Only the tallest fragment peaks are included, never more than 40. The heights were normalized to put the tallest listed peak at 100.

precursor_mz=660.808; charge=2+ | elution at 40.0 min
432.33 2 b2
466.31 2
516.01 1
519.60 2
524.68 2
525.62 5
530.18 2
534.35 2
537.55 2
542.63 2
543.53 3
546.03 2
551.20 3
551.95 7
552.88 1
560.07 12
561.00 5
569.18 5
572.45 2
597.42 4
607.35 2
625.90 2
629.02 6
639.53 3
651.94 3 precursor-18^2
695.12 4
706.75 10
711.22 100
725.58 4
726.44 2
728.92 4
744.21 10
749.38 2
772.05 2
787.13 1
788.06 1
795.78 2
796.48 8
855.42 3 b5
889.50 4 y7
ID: [+229.1629]-SDYMEYAGR
Reliability: 0.90
Chemical formula: C54[13C]4H86N13[15N]O19S; Calculated monoisotopic mass: 1319.6019 Da; Share of listed intensity explained: 5%; Taxon: Homo sapiens; Precursor neutral mass: 1319.601 Da; Order not shown by the fragments: S1-D2, Y3-E5, Y6-R9

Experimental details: The sample is from Homo sapiens. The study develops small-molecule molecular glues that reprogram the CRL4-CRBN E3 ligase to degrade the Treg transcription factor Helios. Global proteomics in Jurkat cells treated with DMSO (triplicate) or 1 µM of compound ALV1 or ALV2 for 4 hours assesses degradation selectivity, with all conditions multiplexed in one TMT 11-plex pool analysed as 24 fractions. Sample details: run type: fraction series; strain: Jurkat; material: cells; health: T-cell acute lymphoblastic leukemia cell line; time: 4 hours; tmt channels: vehicle (DMSO) x3, ALV1 1 µM, ALV2 1 µM; fraction: 24. The digestion used trypsin. Tandem mass spectra were obtained on Orbitrap Fusion Lumos by means of CID fragmentation. The fragment scans are low resolution (about ±0.5 m/z).